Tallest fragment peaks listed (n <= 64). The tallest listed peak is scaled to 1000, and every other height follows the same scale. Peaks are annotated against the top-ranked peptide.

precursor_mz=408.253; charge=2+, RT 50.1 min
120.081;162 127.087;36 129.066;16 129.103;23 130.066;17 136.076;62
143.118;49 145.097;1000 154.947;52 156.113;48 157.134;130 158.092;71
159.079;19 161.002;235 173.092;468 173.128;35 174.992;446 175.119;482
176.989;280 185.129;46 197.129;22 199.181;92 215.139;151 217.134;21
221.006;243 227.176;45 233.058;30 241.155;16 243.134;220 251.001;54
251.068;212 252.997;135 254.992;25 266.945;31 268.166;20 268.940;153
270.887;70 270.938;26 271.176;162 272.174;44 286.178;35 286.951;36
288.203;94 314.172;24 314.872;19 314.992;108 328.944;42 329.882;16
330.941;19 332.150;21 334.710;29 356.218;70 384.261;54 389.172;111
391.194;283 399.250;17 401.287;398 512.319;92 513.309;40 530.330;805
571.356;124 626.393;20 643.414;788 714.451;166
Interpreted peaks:
145.097  a2
157.134  int AI-CO
158.092  y1-NH3
173.092  b2
175.119  y1
185.129  int AI
199.181  int IL-CO
215.139  int IE-CO
227.176  int IL
243.134  int IE
268.166  b3-H2O
271.176  y2-NH3
286.178  b3
288.203  y2
314.172  int AIE
356.218  int IEI
384.261  y3-NH3
399.250  prec-H2O++
401.287  y3
512.319  y4-H2O
530.330  y4
626.393  y5-NH3
643.414  y5
714.451  y6
Possible peptides:
#1 TAIEILR | almost certain
Formula: C36H66N10O11
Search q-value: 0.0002
From protein: NADPH dependent diflavin oxidoreductase 1 (PTSG_07406, F2UIL7)
Position in protein: 396-402
Observed mass: 814.491 Da
Order not shown by the fragments: none

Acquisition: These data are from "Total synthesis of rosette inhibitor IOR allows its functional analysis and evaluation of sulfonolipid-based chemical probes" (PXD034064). The protein sample was treated with trypsin for digestion.